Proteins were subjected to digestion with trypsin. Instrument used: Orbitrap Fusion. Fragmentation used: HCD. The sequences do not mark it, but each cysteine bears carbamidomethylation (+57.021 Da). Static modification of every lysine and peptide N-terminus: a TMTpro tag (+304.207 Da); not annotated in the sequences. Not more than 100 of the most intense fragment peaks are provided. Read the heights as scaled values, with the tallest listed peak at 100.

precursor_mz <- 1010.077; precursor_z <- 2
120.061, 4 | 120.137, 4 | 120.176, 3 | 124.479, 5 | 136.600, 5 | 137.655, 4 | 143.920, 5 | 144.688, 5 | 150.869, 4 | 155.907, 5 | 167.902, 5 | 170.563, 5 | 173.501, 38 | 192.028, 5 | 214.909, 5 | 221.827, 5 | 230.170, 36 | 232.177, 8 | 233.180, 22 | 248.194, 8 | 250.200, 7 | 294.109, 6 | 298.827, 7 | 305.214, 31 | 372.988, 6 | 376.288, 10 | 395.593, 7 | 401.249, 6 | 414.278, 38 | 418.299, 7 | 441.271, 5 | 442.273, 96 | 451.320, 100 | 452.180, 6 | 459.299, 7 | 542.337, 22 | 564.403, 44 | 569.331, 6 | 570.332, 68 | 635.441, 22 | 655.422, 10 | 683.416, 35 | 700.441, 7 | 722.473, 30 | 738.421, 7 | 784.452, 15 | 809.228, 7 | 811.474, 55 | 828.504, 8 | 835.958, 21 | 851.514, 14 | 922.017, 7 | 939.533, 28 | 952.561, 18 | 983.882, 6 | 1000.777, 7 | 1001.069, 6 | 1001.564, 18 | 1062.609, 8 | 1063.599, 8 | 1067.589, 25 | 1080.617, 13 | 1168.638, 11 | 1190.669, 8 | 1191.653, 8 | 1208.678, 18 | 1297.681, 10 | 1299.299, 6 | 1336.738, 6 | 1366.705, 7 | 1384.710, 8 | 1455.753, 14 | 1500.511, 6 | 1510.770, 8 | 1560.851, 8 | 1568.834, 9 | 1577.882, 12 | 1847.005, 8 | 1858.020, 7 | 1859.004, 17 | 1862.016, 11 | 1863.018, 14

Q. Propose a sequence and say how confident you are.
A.
1. HQLQQQTESALK | firm, 99%

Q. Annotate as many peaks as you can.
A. 305.214 cleaved tag, 414.278 a1, 442.273 b1, 451.320 y1, 542.337 a2, 564.403 y2, 570.332 b2, 635.441 y3, 655.422 a3, 683.416 b3, 722.473 y4, 811.474 b4, 851.514 y5, 939.533 b5, 952.561 y6, 1001.069 p-H2O(2+), 1001.564 p-NH3(2+), 1062.609 y7-H2O, 1063.599 y7-NH3, 1067.589 b6, 1080.617 y7, 1168.638 b7, 1190.669 y8-H2O, 1191.653 y8-NH3, 1208.678 y8, 1297.681 b8, 1336.738 y9, 1366.705 b9-H2O, 1384.710 b9, 1455.753 b10, 1560.851 y11-NH3, 1568.834 b11, 1577.882 y11

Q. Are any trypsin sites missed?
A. Missed sites: 0.

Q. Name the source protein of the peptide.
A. Early endosome antigen 1 (Eea1, A0A8I6AIN6), residues 1046 to 1057.